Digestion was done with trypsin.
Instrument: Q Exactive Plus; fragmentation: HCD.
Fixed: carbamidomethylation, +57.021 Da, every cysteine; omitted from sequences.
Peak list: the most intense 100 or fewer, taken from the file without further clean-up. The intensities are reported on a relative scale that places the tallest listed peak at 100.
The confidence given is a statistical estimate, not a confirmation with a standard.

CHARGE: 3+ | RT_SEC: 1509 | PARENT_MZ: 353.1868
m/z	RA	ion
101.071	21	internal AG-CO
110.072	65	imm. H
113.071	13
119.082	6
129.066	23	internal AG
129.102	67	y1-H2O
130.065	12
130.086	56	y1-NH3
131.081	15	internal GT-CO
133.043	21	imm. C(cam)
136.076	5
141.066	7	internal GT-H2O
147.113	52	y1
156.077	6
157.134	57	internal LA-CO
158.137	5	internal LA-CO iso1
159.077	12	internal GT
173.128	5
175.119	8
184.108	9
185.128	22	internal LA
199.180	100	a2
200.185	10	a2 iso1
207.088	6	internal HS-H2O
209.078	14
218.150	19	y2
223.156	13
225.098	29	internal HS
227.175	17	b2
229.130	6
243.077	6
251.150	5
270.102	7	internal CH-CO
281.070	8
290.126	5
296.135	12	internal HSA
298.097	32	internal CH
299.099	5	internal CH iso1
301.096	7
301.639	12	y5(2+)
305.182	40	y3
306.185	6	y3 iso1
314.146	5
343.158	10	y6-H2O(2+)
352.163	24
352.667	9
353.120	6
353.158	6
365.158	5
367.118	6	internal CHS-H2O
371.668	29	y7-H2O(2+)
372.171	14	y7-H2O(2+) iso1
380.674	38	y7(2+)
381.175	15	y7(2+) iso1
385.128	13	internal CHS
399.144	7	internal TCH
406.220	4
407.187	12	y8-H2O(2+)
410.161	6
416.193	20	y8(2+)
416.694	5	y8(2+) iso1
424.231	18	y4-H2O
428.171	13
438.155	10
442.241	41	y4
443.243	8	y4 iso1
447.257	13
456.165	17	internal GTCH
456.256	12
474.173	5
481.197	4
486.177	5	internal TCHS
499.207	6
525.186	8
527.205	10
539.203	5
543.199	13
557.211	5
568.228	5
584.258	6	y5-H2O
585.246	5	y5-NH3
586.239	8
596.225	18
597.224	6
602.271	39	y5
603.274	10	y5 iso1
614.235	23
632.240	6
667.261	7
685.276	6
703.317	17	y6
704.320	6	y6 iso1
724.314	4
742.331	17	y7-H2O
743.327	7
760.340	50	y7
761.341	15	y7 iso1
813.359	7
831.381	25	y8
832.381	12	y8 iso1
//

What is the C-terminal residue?
Residue: lysine (K).

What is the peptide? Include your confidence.
ILAGTCHSAK
ID confidence: very high

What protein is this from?
Small ribosomal subunit protein uS17z (RPS11A, P16181), residues 71 to 80; the same sequence is also encoded elsewhere (other genes: 4).

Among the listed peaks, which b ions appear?
b2.

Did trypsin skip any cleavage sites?
Zero missed sites.

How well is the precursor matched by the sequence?
The error is 0.0 ppm relative to the theoretical m/z of 353.1868.